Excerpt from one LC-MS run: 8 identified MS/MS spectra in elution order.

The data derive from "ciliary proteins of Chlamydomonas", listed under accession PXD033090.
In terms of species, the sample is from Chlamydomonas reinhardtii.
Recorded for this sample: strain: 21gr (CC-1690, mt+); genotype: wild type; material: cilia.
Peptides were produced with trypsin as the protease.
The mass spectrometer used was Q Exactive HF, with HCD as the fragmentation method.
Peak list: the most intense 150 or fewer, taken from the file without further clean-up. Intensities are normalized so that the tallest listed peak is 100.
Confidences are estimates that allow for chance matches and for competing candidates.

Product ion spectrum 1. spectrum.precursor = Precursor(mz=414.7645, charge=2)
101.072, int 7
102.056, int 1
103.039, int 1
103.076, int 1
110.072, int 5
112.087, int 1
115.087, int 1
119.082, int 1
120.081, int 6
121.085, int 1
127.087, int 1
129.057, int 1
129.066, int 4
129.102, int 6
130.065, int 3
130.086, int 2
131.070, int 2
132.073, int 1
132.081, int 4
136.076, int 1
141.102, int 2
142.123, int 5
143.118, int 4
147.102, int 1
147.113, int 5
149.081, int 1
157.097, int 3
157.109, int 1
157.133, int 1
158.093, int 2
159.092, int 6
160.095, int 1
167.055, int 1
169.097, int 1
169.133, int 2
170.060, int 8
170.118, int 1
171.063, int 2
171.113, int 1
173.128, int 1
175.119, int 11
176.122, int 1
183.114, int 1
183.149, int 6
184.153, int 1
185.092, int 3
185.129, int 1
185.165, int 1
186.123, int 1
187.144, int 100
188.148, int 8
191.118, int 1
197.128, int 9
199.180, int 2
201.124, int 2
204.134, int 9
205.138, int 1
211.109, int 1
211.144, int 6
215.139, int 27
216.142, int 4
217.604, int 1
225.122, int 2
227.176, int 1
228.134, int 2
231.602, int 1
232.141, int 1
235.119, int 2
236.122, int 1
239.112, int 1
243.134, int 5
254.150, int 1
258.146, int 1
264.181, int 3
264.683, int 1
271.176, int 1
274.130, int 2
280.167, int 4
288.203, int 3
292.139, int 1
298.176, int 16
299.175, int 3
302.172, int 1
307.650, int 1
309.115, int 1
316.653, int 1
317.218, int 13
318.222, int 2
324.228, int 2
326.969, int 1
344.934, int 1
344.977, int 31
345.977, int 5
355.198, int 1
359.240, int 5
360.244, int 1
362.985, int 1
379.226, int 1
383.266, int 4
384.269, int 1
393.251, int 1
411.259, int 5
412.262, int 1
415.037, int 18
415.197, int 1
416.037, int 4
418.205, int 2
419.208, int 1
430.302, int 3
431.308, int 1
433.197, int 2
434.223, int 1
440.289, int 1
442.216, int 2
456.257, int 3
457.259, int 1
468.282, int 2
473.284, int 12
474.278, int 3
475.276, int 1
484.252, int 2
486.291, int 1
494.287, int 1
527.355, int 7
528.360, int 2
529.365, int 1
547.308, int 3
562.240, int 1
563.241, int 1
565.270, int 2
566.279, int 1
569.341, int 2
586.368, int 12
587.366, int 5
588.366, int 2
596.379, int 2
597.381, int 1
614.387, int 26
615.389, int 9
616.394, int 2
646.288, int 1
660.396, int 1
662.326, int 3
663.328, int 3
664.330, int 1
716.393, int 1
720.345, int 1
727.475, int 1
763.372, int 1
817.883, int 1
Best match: TISPLLGK, probability 0.99
Monoisotopic mass: 827.5117 Da
Precursor error: +3.4 ppm
Bonds covered: 7 of 7
Peak identities:
y1-18	129.102
y1-17	130.086
LG-28 internal	143.118
y1	147.113
SP-28 internal	157.097
LG internal	171.113
IS-28 internal	173.128
IS-18 internal	183.114
PL-28 internal	183.149
PL-28 internal iso1	184.153
SP internal	185.092
y2-18	186.123
a2	187.144
a2 iso1	188.148
b2-18	197.128
LL-28 internal	199.180
IS internal	201.124
y2	204.134
y2 iso1	205.138
PL internal	211.144
b2	215.139
b2 iso1	216.142
LL internal	227.176
y5^2+	264.181
y5^2+ iso1	264.683
ISP-18 internal	280.167
ISP internal	298.176
b3	302.172
y3	317.218
y3 iso1	318.222
PLL internal	324.228
ISPL internal	411.259
ISPL internal iso1	412.262
y4	430.302
y4 iso1	431.308
y5	527.355
y5 iso1	528.360
y5 iso2	529.365
y6-18	596.379
y6-18 iso1	597.381
y6	614.387
y6 iso1	615.389
y6 iso2	616.394
y7	727.475

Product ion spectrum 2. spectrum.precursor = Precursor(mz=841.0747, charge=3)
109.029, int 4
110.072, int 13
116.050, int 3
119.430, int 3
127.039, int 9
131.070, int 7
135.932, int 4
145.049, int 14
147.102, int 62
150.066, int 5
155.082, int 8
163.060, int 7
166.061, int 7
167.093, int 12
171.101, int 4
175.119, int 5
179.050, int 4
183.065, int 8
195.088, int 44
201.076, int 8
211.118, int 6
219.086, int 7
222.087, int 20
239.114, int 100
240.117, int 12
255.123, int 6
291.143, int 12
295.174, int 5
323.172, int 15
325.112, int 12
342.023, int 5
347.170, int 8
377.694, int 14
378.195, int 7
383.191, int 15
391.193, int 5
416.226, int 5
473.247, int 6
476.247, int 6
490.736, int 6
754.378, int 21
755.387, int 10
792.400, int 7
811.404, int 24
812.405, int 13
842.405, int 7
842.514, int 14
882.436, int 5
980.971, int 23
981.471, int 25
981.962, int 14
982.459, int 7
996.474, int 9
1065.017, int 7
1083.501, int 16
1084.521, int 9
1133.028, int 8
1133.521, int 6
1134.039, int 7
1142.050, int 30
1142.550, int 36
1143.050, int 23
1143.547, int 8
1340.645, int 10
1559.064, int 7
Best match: THPGPAPPSHMASGLSNAGPPSGPGSR, probability 0.90
Monoisotopic mass: 2520.1928 Da
Precursor error: +3.8 ppm
Bonds covered: 12 of 26
Peak identities:
imm. H	110.072
PG internal	155.082
y1	175.119
a2	211.118
b2	239.114
b2 iso1	240.117
PGPA internal	323.172
y8^2+	377.694
y8^2+ iso1	378.195
y4	416.226
y5	473.247
y8	754.378
y8 iso1	755.387
y9	811.404
y9 iso1	812.405
y10	882.436
y21^2+	980.971
y21^2+ iso1	981.471
y11	996.474
y23^2+	1065.017
y12	1083.501
y24-18^2+	1084.521
y25-18^2+	1133.028
y25-18^2+ iso1	1133.521
y25^2+	1142.050
y25^2+ iso1	1142.550
y25^2+ iso2	1143.050
y25^2+ iso3	1143.547
y15	1340.645

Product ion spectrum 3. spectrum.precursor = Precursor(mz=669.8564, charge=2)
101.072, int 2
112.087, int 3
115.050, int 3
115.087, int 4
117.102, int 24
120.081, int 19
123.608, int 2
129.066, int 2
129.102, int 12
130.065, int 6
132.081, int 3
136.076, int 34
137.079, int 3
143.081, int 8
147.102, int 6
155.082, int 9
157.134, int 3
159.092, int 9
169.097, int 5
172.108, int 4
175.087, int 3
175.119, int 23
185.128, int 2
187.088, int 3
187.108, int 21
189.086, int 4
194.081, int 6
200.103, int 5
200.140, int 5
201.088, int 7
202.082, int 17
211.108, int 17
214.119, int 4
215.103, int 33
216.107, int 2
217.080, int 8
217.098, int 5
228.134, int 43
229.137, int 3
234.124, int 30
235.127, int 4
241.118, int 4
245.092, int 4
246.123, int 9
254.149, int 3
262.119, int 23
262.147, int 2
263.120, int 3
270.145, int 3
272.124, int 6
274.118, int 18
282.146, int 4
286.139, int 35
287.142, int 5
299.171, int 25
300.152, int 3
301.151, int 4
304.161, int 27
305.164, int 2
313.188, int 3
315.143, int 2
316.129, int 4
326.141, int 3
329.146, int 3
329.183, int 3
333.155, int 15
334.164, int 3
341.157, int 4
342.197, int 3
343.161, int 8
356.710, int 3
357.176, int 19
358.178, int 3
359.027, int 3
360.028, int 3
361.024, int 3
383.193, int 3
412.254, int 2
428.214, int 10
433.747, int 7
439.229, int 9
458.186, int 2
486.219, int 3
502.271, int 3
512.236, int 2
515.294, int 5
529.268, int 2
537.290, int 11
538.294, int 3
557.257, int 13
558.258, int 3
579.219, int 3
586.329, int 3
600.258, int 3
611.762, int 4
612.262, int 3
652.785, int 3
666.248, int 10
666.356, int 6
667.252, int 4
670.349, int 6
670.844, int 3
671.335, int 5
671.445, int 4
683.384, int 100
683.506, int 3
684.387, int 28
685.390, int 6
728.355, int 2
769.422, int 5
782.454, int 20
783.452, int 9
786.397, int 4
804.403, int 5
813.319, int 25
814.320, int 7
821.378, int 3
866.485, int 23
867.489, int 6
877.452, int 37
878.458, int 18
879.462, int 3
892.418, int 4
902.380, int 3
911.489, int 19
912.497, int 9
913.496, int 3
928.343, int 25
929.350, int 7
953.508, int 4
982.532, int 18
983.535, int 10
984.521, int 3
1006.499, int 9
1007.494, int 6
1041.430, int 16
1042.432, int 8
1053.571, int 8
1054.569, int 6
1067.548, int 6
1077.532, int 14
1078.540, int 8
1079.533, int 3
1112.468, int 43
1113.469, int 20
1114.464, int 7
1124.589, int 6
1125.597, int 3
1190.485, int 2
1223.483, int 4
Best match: DVAAAEVPAGPVSR, probability 0.99
Monoisotopic mass: 1337.6939 Da
Precursor error: +3.2 ppm
Bonds covered: 9 of 13
Peak identities:
imm. R-17	112.087
y1	175.119
a2	187.108
AAA internal	214.119
b2	215.103
b2 iso1	216.107
GPV internal	254.149
AAE internal	272.124
b3	286.139
b3 iso1	287.142
VAAA internal	313.188
a4	329.183
y7^2+	342.197
AAAE internal	343.161
b4	357.176
b4 iso1	358.178
b5	428.214
y5	515.294
b6	557.257
b6 iso1	558.258
y6	586.329
y7-17	666.356
y7	683.384
y7 iso1	684.387
y7 iso2	685.390
y8	782.454
y8 iso1	783.452
y9	911.489
y9 iso1	912.497
y9 iso2	913.496
y10	982.532
y10 iso1	983.535
y11	1053.571
y11 iso1	1054.569
Likely interfering peptide: VQALDFSC(cam)DER, 2+, precursor 670.30. Ions: b2 228.134, b3 299.171, y2 304.161, b4 412.254, y4 579.219, y5 666.248, y6 813.319, y7 928.343, y8 1041.430, y9 1112.468

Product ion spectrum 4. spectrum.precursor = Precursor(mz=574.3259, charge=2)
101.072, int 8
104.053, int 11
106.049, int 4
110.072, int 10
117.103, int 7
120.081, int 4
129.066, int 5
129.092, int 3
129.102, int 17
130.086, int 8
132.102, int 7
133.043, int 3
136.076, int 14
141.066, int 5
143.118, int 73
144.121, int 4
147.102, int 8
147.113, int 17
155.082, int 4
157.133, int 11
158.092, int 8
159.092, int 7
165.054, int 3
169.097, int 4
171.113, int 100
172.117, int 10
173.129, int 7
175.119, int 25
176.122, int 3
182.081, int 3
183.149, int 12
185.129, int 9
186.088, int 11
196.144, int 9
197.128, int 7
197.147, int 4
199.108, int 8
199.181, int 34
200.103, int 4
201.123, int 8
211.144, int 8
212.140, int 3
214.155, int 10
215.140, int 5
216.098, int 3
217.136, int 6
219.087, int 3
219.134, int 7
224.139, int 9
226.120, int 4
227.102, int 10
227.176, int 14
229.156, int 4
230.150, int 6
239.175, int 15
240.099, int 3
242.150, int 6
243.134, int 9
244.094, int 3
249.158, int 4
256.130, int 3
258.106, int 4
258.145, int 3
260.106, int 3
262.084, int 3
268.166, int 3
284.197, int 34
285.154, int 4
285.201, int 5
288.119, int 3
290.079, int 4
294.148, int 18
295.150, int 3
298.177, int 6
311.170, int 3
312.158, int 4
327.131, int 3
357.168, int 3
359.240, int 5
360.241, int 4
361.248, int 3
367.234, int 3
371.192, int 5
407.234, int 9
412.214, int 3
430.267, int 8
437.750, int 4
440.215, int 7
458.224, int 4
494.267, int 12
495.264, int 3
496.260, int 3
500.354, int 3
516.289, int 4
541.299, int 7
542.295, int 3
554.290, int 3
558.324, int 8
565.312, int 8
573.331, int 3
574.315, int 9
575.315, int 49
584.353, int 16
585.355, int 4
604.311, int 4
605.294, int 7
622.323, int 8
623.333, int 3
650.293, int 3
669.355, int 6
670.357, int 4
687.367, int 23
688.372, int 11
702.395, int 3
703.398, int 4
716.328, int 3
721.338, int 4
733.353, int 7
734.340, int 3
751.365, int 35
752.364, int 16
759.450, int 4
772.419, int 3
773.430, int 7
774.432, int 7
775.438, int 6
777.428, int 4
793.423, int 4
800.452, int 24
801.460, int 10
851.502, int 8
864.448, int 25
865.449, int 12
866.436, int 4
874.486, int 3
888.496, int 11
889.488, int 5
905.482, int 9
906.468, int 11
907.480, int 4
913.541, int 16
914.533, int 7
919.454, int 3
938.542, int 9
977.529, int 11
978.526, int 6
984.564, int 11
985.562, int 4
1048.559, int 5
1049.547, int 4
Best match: VALLEQSLM(ox)K, probability 0.99
Monoisotopic mass: 1146.6318 Da
Precursor error: +4.7 ppm
Bonds covered: 8 of 9
Peak identities:
imm. Q	101.072
imm. M	104.053
y1-18	129.102
y1-17	130.086
a2	143.118
a2 iso1	144.121
y1	147.113
b2	171.113
b2 iso1	172.117
y2-64	230.150
b3	284.197
b3 iso1	285.201
y2	294.148
y2 iso1	295.150
LEQ internal	371.192
y3	407.234
y4-64	430.267
LEQS internal	458.224
y4	494.267
y5-64	558.324
p-18^2+	565.312
y5-18	604.311
y5-17	605.294
y5	622.323
y6-64	687.367
y6-64 iso1	688.372
y6-18	733.353
y6-17	734.340
y6	751.365
y6 iso1	752.364
y7-64	800.452
y7-64 iso1	801.460
y7	864.448
y7 iso1	865.449
y8	977.529
y8 iso1	978.526

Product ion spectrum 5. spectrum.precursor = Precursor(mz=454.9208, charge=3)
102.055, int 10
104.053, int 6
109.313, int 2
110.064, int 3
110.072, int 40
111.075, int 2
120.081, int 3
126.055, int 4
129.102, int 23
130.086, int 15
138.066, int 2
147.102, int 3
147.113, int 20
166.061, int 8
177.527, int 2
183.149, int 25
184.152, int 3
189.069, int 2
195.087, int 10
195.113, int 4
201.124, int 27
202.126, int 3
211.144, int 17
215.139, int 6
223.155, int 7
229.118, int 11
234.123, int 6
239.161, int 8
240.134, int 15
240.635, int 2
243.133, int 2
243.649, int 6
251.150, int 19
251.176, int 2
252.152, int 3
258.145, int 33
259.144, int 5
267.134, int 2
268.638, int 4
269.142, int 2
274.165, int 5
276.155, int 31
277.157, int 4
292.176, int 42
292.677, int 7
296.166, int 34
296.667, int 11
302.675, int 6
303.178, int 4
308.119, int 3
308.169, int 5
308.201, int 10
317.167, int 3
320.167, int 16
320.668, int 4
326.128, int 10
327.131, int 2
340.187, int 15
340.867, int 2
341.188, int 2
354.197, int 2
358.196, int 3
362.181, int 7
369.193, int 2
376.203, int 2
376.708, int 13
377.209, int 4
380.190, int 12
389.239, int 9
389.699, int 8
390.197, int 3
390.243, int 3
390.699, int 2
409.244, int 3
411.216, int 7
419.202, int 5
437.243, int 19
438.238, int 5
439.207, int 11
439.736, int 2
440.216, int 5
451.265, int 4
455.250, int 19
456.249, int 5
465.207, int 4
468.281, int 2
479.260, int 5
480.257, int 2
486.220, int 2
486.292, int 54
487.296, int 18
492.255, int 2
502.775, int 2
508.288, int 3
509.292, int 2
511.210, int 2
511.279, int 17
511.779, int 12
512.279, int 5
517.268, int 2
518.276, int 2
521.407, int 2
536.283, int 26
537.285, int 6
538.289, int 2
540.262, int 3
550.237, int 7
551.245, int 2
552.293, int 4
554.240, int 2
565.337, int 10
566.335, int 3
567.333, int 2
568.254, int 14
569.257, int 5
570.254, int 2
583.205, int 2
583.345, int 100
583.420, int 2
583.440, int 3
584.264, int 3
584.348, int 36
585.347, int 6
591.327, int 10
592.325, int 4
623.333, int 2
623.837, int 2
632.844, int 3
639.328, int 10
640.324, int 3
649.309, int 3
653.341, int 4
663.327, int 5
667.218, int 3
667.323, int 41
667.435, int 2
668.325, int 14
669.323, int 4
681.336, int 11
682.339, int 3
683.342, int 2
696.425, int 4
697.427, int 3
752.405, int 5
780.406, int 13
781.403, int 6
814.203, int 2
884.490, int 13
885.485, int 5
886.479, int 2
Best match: VELHGMIPPIEK, probability 0.99
Monoisotopic mass: 1361.7377 Da
Precursor error: +2.1 ppm
Bonds covered: 10 of 11
Peak identities:
imm. E	102.055
imm. M	104.053
imm. H	110.072
imm. H iso1	111.075
y1-18	129.102
y1-17	130.086
y1	147.113
IP-28 internal	183.149
IP-28 internal iso1	184.152
GM internal	189.069
HG internal	195.087
PP internal	195.113
a2	201.124
a2 iso1	202.126
IP internal	211.144
EL-28 internal	215.139
LH-28 internal	223.155
b2	229.118
b4^2+	240.134
b4^2+ iso1	240.635
EL internal	243.133
y4^2+	243.649
LH internal	251.150
LH internal iso1	252.152
y2-18	258.145
y2	276.155
y2 iso1	277.157
y5^2+	292.176
y5^2+ iso1	292.677
LHG internal	308.169
HGM internal	326.128
HGM internal iso1	327.131
PIE internal	340.187
y9^3+	341.188
ELH-18 internal	362.181
ELH internal	380.190
y3	389.239
y3 iso1	390.243
a4	451.265
y4-18	468.281
b4	479.260
y4	486.292
y4 iso1	487.296
a5	508.288
a5 iso1	509.292
y9^2+	511.279
y9^2+ iso1	511.779
y9^2+ iso2	512.279
b5-18	518.276
b5	536.283
b5 iso1	537.285
b5 iso2	538.289
y5-18	565.337
y5	583.345
y11-18^2+	623.333
y11-18^2+ iso1	623.837
a6	639.328
b6-18	649.309
b6	667.323
b6 iso1	668.325
b6 iso2	669.323
y6	696.425
y6 iso1	697.427
b7	780.406
b7 iso1	781.403
y8	884.490

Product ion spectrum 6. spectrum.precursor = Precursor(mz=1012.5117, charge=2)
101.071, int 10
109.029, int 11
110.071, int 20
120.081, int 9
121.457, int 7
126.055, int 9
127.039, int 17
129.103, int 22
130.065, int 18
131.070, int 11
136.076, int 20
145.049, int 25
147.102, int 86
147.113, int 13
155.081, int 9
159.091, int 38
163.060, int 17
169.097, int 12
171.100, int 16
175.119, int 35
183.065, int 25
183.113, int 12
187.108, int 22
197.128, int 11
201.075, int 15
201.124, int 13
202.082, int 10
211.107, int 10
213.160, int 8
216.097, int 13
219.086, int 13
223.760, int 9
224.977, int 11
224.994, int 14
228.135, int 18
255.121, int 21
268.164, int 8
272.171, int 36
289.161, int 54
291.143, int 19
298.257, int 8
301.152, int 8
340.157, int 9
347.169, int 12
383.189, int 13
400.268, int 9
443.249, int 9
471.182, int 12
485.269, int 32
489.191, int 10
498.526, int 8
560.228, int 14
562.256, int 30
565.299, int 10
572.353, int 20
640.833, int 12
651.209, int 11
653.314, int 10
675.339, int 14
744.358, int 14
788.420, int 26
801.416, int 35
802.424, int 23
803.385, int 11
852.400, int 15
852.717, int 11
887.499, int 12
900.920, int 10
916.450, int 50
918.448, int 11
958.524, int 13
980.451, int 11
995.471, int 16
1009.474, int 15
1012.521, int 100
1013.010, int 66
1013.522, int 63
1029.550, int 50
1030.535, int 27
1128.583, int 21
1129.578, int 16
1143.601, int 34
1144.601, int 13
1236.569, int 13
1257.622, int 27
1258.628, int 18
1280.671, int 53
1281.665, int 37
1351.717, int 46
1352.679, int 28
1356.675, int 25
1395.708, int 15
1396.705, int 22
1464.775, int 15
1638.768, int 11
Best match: GASSDAALAHNAAVLLSADNR, probability 0.99
Monoisotopic mass: 2023.0083 Da
Precursor error: +0.3 ppm
Bonds covered: 14 of 20
Peak identities:
a2	101.071
imm. H	110.071
y1	175.119
b3	216.097
y2	289.161
b6-18	471.182
b6	489.191
b7	560.228
y5	562.256
y12^2+	640.833
y6	675.339
b9	744.358
y7	788.420
y8	887.499
b20-18^2+	916.450
y9	958.524
b11	995.471
y10	1029.550
y11	1143.601
y11 iso1	1144.601
b14	1236.569
y12	1280.671
y12 iso1	1281.665
y13	1351.717
y14	1464.775

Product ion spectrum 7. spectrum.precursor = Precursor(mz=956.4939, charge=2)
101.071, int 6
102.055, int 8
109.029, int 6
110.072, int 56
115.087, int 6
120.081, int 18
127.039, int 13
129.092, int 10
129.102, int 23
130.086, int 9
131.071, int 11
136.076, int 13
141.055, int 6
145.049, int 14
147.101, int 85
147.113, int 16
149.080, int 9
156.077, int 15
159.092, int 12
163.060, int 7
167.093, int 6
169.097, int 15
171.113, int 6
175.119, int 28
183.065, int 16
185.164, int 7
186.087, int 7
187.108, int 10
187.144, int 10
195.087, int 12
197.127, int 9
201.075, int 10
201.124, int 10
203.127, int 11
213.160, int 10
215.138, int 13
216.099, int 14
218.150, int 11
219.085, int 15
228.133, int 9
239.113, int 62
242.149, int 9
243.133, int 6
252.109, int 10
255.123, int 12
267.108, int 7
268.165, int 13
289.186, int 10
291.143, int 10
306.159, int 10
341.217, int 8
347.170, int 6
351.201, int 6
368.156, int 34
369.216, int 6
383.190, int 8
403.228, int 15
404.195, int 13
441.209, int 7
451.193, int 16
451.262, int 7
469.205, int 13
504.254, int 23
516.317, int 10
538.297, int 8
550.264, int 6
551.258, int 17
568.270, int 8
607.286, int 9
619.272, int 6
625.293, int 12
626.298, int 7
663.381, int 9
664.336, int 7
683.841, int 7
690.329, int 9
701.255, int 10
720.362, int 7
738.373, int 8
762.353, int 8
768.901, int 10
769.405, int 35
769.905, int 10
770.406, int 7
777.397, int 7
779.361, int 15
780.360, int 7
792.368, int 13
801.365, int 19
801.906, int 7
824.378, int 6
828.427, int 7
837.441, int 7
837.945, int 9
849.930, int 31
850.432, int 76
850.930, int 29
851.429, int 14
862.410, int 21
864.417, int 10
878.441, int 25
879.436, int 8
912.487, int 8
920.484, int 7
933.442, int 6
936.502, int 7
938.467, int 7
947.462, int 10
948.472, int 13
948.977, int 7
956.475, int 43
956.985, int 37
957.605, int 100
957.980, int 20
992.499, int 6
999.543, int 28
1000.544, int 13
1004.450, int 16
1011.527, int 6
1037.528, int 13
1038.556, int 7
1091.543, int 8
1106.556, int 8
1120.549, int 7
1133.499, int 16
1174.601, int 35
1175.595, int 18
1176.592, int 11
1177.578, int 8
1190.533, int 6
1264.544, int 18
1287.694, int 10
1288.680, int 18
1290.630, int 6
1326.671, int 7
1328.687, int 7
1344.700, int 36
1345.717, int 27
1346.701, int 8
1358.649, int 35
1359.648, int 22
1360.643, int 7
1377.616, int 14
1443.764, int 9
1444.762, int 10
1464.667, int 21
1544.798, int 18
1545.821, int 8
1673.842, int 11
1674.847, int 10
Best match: THETVGIHTELFQLMR, probability 0.99
Monoisotopic mass: 1910.9673 Da
Precursor error: +3.1 ppm
Bonds covered: 10 of 15
Peak identities:
imm. Q	101.071
imm. E	102.055
imm. H	110.072
imm. F	120.081
y1	175.119
b2	239.113
y2	306.159
b3	368.156
a4	441.209
b4-18	451.193
b4	469.205
b5-18	550.264
b5	568.270
b6-18	607.286
b6	625.293
b6 iso1	626.298
y11-17^2+	664.336
b7-18	720.362
b7	738.373
y14-18^2+	828.427
y14^2+	837.441
y14^2+ iso1	837.945
y7	936.502
y8	1037.528
y9	1174.601
y9 iso1	1175.595
y9 iso2	1176.592
y10	1287.694
y11-18	1326.671
y11	1344.700
y12	1443.764
y12 iso1	1444.762
y13	1544.798
y14	1673.842
y14 iso1	1674.847

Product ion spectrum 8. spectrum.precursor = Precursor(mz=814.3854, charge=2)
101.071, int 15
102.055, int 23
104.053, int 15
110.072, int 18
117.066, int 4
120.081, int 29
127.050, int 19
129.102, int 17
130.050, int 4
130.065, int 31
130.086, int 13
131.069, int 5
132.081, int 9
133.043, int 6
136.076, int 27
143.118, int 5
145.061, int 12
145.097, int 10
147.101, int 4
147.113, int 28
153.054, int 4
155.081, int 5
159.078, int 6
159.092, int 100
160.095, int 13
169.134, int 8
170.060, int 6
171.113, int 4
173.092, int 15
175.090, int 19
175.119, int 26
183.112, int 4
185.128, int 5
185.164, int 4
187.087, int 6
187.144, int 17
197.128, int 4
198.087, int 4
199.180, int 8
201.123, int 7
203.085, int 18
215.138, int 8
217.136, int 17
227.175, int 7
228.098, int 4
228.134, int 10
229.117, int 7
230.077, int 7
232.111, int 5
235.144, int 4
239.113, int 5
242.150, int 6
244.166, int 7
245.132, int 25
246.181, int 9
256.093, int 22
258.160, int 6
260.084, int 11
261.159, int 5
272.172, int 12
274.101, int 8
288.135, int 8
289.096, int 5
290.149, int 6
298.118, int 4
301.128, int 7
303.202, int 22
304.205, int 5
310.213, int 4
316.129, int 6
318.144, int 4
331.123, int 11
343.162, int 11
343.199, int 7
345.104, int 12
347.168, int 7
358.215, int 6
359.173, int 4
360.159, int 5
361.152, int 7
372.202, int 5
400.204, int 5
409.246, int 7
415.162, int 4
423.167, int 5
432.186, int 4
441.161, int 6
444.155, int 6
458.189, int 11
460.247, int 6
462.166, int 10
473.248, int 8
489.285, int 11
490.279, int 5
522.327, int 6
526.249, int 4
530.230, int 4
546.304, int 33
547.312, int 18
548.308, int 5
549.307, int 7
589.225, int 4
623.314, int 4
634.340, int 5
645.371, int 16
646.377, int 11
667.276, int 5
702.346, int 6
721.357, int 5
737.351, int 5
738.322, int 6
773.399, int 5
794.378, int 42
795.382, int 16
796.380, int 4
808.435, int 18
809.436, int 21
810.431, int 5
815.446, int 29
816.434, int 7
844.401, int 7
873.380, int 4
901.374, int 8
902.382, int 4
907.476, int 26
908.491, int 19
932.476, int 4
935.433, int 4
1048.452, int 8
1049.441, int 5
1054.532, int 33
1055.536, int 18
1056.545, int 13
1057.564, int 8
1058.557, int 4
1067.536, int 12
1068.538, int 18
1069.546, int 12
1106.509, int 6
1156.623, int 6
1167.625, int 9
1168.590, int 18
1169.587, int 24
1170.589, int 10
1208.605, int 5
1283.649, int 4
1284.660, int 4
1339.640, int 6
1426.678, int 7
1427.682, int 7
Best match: GSEWTC(cam)VYVGWGVK, probability 0.99
Monoisotopic mass: 1626.7501 Da
Precursor error: +3.8 ppm
Bonds covered: 11 of 13
Peak identities:
imm. E	102.055
a2	117.066
b2-18	127.050
y1-18	129.102
y1-17	130.086
imm. C(cam)	133.043
imm. Y	136.076
b2	145.061
y1	147.113
imm. W	159.092
imm. W iso1	160.095
y2	246.181
b3-18	256.093
b3	274.101
GWG internal	301.128
y3	303.202
y3 iso1	304.205
TC(cam)V internal	361.152
C(cam)VY internal	423.167
y4	489.285
y5	546.304
y5 iso1	547.312
y6	645.371
y6 iso1	646.377
y7	808.435
y9	1067.536
y10	1168.590
y10 iso1	1169.587
y10 iso2	1170.589